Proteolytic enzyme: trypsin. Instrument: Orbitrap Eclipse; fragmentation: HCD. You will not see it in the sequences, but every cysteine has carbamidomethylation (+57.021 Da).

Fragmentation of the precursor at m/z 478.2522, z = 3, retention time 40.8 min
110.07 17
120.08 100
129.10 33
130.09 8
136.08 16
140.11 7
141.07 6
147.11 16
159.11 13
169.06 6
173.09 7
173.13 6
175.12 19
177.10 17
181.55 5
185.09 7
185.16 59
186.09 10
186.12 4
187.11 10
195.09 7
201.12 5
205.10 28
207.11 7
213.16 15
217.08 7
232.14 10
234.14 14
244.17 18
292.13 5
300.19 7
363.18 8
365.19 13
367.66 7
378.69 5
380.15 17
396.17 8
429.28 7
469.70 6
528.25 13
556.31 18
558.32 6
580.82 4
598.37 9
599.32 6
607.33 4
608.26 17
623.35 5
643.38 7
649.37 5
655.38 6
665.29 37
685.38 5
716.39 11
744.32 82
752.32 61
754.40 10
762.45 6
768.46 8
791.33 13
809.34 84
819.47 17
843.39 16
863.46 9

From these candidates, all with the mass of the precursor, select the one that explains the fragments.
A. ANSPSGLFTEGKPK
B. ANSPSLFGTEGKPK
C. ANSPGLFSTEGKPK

Option: B; peptide: ANSPSLFGTEGKPK.

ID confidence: firm, 99%
Fragment annotation: 147.11 y1; 244.17 y2; 429.28 y4; 558.32 y5; 716.39 y7; 863.46 y8; 580.82 y11^2; 186.09 b2; 129.10 y1-H2O; 130.09 y1-NH3; 169.06 b2-NH3; 120.08 Imm-F
Probably mixed in: FGSGMNMGR (2+, m/z 478.71): 175.12 y1; 205.10 b2; 232.14 y2; 292.13 b3; 363.18 y3; 608.26 y5; 665.29 y6; 752.32 y7; 809.34 y8